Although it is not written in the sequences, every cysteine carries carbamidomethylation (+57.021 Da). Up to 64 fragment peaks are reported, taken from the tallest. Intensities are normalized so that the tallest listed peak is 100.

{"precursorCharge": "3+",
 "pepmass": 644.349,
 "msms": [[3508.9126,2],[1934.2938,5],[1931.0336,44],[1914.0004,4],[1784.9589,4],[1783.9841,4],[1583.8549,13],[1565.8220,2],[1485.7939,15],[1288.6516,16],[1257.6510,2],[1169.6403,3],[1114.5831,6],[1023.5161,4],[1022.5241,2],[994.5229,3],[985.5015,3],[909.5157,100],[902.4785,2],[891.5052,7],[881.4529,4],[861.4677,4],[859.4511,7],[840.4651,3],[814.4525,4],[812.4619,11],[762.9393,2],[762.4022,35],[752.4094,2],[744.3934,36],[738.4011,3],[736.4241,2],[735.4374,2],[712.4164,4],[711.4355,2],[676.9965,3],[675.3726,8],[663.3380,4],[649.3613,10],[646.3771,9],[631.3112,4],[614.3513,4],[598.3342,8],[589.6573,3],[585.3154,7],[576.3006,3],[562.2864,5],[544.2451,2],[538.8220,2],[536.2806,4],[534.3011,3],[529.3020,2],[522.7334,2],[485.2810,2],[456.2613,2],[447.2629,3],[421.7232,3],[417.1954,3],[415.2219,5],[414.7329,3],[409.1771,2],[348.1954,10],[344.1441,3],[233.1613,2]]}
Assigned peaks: none
Assignment: unknown
Observed mass: 1930.025 Da

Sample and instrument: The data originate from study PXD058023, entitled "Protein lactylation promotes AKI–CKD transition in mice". The origin of the sample is Mus musculus. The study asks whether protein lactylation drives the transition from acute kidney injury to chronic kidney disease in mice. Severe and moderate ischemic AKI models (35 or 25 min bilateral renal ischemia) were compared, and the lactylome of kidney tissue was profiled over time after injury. Sample conditions: material: kidney. Proteolytic enzyme: trypsin. The instrument was timsTOF Pro. Multiply charged fragments may be listed at their singly charged m/z, since the data were charge-deconvoluted.